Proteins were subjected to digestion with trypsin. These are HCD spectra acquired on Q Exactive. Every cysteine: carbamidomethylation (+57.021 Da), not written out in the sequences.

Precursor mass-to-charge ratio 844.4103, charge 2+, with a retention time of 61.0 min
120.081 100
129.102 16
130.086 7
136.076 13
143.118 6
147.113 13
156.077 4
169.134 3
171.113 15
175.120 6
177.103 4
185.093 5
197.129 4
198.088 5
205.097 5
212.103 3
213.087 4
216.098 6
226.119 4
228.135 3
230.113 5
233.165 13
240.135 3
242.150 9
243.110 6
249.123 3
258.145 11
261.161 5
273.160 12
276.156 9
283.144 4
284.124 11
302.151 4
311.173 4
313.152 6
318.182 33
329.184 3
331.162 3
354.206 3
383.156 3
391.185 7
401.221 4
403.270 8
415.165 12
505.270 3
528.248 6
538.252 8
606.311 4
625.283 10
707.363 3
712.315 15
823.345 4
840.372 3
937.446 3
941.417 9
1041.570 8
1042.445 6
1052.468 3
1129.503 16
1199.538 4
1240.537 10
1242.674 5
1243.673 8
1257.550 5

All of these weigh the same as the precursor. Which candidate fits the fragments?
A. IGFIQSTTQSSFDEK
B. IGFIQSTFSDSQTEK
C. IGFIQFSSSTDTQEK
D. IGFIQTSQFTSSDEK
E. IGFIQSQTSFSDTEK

Candidate A.

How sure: 99%
Assigned peaks:
- Imm-F, 120.081
- b3, 318.182
- y10, 1129.503
- y1-H2O, 129.102
- b2, 171.113
- y6, 712.315
- y1, 147.113
- FI-CO internal, 233.165
- y2-H2O, 258.145
- y5, 625.283
- y11-NH3, 1240.537
- y2, 276.156
- IQ internal, 242.150
- y8, 941.417
- y4, 538.252
- y1-NH3, 130.086
- y3, 391.185
- TTQ-H2O internal, 313.152
- a2, 143.118
- QS internal, 216.098
- TQ internal, 230.113
- GF internal, 205.097
- QS-H2O internal, 198.088
- y11, 1257.550
- FI internal, 261.161
- y7-NH3, 823.345
- IQS-H2O internal, 311.173
- GF-CO internal, 177.103
- IQS internal, 329.184
- y7, 840.372
- TQ-H2O internal, 212.103
- TTQ internal, 331.162